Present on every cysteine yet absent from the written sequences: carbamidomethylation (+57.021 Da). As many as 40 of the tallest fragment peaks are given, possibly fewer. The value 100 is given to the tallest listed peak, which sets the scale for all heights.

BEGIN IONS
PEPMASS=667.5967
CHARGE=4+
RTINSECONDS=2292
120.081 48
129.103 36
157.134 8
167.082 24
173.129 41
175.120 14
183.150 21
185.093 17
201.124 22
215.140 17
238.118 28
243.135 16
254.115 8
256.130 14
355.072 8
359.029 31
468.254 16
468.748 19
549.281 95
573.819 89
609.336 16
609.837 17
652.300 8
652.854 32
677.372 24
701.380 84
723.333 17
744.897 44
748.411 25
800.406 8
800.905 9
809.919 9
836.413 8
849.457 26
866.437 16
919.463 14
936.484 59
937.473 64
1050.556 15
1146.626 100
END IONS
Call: ITKDSSSFALESPSAPISTAKPNYR (99%)
Mods: none
Molecular formula: C117H187N31O40
Calculated monoisotopic mass: 2666.3552 Da
Mass error: +0.9 ppm
Source protein: Pro-interleukin-16 (IL16, Q14005)
Position in protein: 327-351
Protein's organism: Homo sapiens
Explained peaks: [(175.120, "y1"), (549.281, "y4"), (677.372, "y5"), (748.411, "y6"), (849.457, "y7"), (936.484, "y8"), (468.748, "y8^2"), (1146.626, "y10"), (573.819, "y10^2"), (609.336, "y11^2"), (652.854, "y12^2"), (701.380, "y13^2"), (744.897, "y14^2"), (215.140, "b2"), (866.437, "b8"), (937.473, "b9"), (1050.556, "b10"), (800.406, "y15-18^2"), (919.463, "b9-18"), (800.905, "b16-18^2"), (167.082, "int(SP-18)"), (173.129, "int(IS-28)"), (185.093, "int(SP)"), (201.124, "int(IS)"), (238.118, "int(PSA-18)"), (243.135, "int(LE)"), (256.130, "int(PSA)"), (120.081, "imm. F"), (609.837, "y11^2 13C")]

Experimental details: Organism: Homo sapiens. Method used for fragmentation: HCD.